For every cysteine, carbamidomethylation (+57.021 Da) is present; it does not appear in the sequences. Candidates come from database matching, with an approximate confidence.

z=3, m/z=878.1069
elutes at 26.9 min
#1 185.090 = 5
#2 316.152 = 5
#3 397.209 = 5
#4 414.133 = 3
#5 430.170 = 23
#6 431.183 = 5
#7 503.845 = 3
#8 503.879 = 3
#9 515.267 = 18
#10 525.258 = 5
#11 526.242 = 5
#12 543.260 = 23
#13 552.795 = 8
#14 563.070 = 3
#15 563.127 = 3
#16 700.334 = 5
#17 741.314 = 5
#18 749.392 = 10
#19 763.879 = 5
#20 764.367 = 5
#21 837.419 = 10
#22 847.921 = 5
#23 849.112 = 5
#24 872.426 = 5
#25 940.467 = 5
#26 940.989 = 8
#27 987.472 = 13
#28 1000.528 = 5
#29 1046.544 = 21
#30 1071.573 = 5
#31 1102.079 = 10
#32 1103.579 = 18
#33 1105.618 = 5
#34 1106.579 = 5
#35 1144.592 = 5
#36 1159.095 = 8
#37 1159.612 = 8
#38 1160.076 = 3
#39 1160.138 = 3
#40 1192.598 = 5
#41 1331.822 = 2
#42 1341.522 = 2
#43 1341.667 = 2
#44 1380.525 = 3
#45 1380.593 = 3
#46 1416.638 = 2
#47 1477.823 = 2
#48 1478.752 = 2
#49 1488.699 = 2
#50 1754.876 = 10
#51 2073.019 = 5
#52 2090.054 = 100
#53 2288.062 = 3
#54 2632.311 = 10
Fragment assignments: 749.392 is y7; 1103.579 is y10; 940.467 is y17(2+); 2090.054 is y19; 1102.079 is y20(2+); 1159.095 is y21(2+); 185.090 is b2; 430.170 is b4; 543.260 is b5; 1416.638 is b13; 2073.019 is y19-NH3; 525.258 is b5-H2O; 526.242 is b5-NH3; 515.267 is a5; 872.426 is parent-NH3(3+); 2632.311 is parent; 397.209 is internal PIEG
Peptide: SPMNIPIEGSEFNIPEKGGPYTVR
ID confidence: 0.90
Other candidates: none close
Mods: none
Formula: C117H182N30O37S
Monoisotopic mass: 2631.3003 Da
Precursor error: -0.5 ppm
Matched intensity: 58%
Backbone bonds with an ion: 8 of 23
Order not fixed by the main ion series: S1-P2, P6-I7, E8-N13, P15-K17, G18-R24

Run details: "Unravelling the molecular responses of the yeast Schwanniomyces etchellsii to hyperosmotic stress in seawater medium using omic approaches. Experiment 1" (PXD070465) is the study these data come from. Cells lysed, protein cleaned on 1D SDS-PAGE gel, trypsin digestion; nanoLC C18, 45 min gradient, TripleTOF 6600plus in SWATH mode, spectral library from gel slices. Conditions of this sample: organism: Schwanniomyces etchellsii; strain: CECT 11406; material: yeast cells. Digestion: trypsin. Spectra from TripleTOF 6600+.